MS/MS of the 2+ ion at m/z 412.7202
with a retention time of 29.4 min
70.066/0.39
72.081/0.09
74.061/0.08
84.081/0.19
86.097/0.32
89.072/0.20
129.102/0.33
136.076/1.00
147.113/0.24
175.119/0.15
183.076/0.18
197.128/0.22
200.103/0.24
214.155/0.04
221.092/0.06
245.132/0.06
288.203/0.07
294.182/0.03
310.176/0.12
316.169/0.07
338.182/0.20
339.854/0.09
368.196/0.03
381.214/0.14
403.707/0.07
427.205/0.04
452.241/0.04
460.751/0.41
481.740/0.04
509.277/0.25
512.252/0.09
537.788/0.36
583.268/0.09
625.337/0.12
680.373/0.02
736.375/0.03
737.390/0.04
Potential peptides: {"AQIMAYK": "secure, 99%"}
Modifications: none
Molecular formula: C37H61N9O10S
Calculated monoisotopic mass: 823.4262 Da
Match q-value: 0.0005
Precursor neutral mass: 823.426 Da
Order not shown by the fragments: A1-Q2
Fragment ions: 84.08 immonium K-NH3, 86.10 immonium L/I, 129.10 y1-H2O, 136.08 immonium Y, 147.11 y1, 183.08 b2-NH3, 200.10 b2, 245.13 IM internal, 310.18 y2, 316.17 IMA internal, 381.21 y3, 427.21 b4-NH3, 512.25 y4, 625.34 y5, 736.38 y6-NH3

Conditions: Sample source (organism): Mus musculus. Experimental condition: material: nuclear extract; extract: GFP-trap immunoprecipitate. The proteins underwent trypsin digestion. Data were collected with HCD fragmentation on Q Exactive HF-X.